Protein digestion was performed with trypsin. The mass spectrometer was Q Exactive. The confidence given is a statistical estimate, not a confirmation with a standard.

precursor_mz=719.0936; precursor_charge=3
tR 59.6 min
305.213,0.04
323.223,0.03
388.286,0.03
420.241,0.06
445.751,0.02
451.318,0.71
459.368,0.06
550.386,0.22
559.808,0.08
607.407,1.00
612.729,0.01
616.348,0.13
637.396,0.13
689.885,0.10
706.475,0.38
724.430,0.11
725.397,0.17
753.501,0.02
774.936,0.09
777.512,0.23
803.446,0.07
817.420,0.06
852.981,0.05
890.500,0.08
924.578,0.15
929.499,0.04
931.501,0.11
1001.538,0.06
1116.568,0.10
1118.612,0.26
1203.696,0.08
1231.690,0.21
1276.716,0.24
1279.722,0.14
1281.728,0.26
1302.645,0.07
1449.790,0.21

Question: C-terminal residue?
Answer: The residue is lysine (K).

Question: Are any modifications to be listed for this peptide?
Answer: Yes; a TMTpro tag on the N-terminus and a TMTpro tag on K14.

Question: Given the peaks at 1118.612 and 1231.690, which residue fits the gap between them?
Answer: The observed gap, 113.078, agrees with the residue mass of leucine or isoleucine (L/I), 113.084.

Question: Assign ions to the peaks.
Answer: y3 = 607.41, y1 = 451.32, y4 = 706.48, b7 = 1118.61, y5 = 777.51, y2 = 550.39, b10 = 1449.79, b8 = 1231.69, b10++ = 725.40, y6 = 924.58, b8++ = 616.35, b9++ = 689.89, b11++ = 774.94, b7++ = 559.81, a8 = 1203.70, b5 = 890.50, b12++ = 803.45, b13++ = 852.98, whole tag = 305.21, b5++ = 445.75

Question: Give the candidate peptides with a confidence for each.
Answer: [TMTpro]-LRNSDVEIFAVGVK[TMTpro] - 99%

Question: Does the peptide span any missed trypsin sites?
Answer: 1 found, after R2.

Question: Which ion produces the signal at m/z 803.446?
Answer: Ion b12++ is the peak at m/z 803.446: the first 12 residues (LRNSDVEIFAVG), charge 2+.